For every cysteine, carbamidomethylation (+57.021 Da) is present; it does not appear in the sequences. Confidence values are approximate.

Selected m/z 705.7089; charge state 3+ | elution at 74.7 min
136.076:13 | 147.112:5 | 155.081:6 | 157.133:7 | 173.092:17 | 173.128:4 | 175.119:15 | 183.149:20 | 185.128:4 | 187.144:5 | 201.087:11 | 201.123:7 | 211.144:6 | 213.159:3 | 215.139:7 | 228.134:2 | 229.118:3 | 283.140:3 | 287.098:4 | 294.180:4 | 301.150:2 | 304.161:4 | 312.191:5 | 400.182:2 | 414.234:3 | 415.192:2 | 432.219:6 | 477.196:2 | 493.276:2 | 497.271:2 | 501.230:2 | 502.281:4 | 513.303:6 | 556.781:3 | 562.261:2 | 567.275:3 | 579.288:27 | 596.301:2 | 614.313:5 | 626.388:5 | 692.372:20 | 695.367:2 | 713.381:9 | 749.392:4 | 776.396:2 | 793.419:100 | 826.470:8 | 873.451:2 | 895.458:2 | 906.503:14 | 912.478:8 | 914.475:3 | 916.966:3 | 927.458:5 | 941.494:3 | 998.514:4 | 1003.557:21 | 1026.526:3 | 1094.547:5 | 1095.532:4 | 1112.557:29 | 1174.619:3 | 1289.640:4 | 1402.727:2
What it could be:
1. AEN[Deamidated]GKLVIN[Deamidated]GNPITIFQER (prob. 0.95)
PTMs: deamidation on N3 and deamidation on N9 | Explained intensity: 82% | Bonds covered: 15 of 18 | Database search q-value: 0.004 | From protein: Glyceraldehyde-3-phosphate dehydrogenase (GAPDH, P04406) | Residues: 62-80 | Organism: Homo sapiens | Precursor neutral mass: 2114.105 Da
Annotation: 173.092 a2, 175.119 y1, 183.149 int PI-CO, 187.144 int IT-CO, 201.087 b2, 201.123 int IN[Deamidated]-CO, 211.144 int PI, 213.159 int LV, 215.139 int IT, 229.118 int IN[Deamidated], 287.098 int N[Deamidated]GN, 294.180 int PIT-H2O, 301.150 int N[Deamidated]GK, 304.161 y2, 312.191 int PIT, 400.182 int IN[Deamidated]GN, 414.234 int N[Deamidated]GKL, 415.192 y3-NH3, 432.219 y3, 493.276 y8-H2O(2+), 501.230 b5, 502.281 y8(2+), 556.781 b11(2+), 562.261 y4-NH3, 579.288 y4, 596.301 b6-H2O, 614.313 b6, 692.372 y5, 695.367 b7-H2O, 713.381 b7, 776.396 y6-NH3, 793.419 y6, 826.470 b8, 906.503 y7, 941.494 b9, 998.514 b10, 1003.557 y8, 1094.547 b11-H2O, 1095.532 b11-NH3, 1112.557 b11, 1174.619 y10, 1289.640 y11, 1402.727 y12

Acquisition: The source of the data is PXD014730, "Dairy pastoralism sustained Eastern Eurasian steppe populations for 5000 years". Source organism: Homo sapiens. Experimental condition: material: dental calculus; extract: demineralized, SP3 protein extraction. The proteins were cleaved with trypsin. Analysis was carried out on Q Exactive.